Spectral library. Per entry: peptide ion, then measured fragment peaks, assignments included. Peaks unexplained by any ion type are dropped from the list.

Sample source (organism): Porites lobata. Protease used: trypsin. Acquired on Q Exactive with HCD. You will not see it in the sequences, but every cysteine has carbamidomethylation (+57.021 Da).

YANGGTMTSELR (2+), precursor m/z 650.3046
```text
104.053/5.11 = M immonium
136.076/100.00 = Y immonium
172.072/8.01 = int NG
175.119/15.12 = y1
186.087/4.18 = int AN
207.113/60.99 = a2
229.093/3.85 = int NGG
235.108/36.67 = b2
288.203/14.42 = y2
349.150/4.30 = b3
504.278/12.92 = y4
524.248/6.95 = y10-H2O^2
605.325/23.21 = y5
736.365/22.13 = y6
837.413/15.04 = y7
894.434/14.77 = y8
951.455/28.44 = y9
1048.474/7.81 = y10-NH3
1065.499/28.39 = y10
1119.513/6.23 = y11-NH3
1136.537/5.64 = y11
```
Chance of being right: 0.99

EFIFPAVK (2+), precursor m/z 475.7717
```text
70.066/31.59 = P immonium
72.081/23.86 = V immonium
84.045/3.48 = E-H2O immonium
84.081/5.79 = K-NH3 immonium
86.097/100.00 = L/I immonium
102.055/3.23 = a1
120.081/53.00 = F immonium
129.102/8.68 = y1-H2O
130.086/5.29 = y1-NH3
147.113/9.44 = y1
229.154/3.24 = y2-NH3
246.181/6.80 = y2
249.123/11.45 = a2
259.107/2.16 = b2-H2O
268.165/5.36 = int PAV
277.118/3.16 = b2
317.218/2.71 = y3
372.192/3.41 = b3-H2O
414.271/26.34 = y4
561.339/10.92 = y5
674.424/3.84 = y6
```
Chance of being right: 0.99

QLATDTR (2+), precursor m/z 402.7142
```text
74.061/10.71 = T immonium
84.045/16.66 = Q-NH3 immonium
86.097/73.78 = L/I immonium
88.040/6.10 = D immonium
101.071/7.53 = a1
145.097/7.14 = int AT-CO
155.082/2.99 = int AT-H2O
157.134/10.29 = int LA-CO
158.093/4.99 = y1-NH3
173.092/9.13 = int AT
175.119/34.47 = y1
185.128/5.07 = int LA
199.072/4.95 = int TD-H2O
214.155/13.42 = a2
217.082/6.03 = int TD
224.139/14.50 = b2-H2O
225.123/9.14 = b2-NH3
242.150/5.91 = b2
273.137/5.54 = y5-H2O^2
276.166/100.00 = y2
391.193/12.84 = y3
393.708/25.56 = prec-H2O^2
492.240/17.66 = y4
511.251/17.08 = b5-H2O
563.280/25.90 = y5
```
Chance of being right: 0.99

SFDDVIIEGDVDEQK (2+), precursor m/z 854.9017
```text
120.081/22.20 = F immonium
129.102/11.08 = y1-H2O
130.086/8.88 = y1-NH3
147.113/13.83 = y1
187.108/8.04 = int DV-CO
207.113/82.81 = a2
215.103/12.47 = int DV
235.108/48.12 = b2
245.077/10.22 = int DE
257.160/9.03 = y2-H2O
258.145/19.19 = y2-NH3
275.171/20.04 = y2
328.186/10.25 = int DVI
330.130/21.52 = int DDV
350.134/25.83 = b3
378.129/15.06 = int FDD
386.203/20.80 = y3-H2O
404.214/16.30 = y3
443.213/13.38 = int DDVI
447.151/29.47 = b4-H2O
465.162/68.36 = b4
519.242/25.78 = y4
536.235/34.35 = a5
546.220/41.14 = b5-H2O
564.230/46.14 = b5
618.310/26.59 = y5
659.303/15.89 = b6-H2O
677.315/18.84 = b6
733.335/10.76 = y6
790.356/76.27 = y7
901.388/8.88 = y8-H2O
919.399/60.84 = y8
1032.484/100.00 = y9
1145.568/86.04 = y10
1244.639/8.89 = y11
1474.688/10.49 = y13
```
Chance of being right: 0.99

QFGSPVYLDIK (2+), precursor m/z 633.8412
```text
101.071/30.39 = a1
120.081/69.90 = F immonium
129.102/47.42 = y1-H2O
130.086/26.56 = y1-NH3
136.076/54.98 = Y immonium
147.113/78.82 = y1
248.139/49.95 = a2
258.123/20.01 = b2-H2O
259.107/41.89 = b2-NH3
260.197/100.00 = y2
276.134/20.64 = b2
375.224/21.83 = y3
392.181/24.44 = int YLD
424.250/36.88 = y7^2
488.308/20.74 = y4
588.303/44.65 = int PVYLD
624.834/52.22 = prec-H2O^2
651.371/50.13 = y5
847.492/74.91 = y7
989.472/48.51 = b9-H2O
991.548/35.92 = y9
```
Chance of being right: 0.99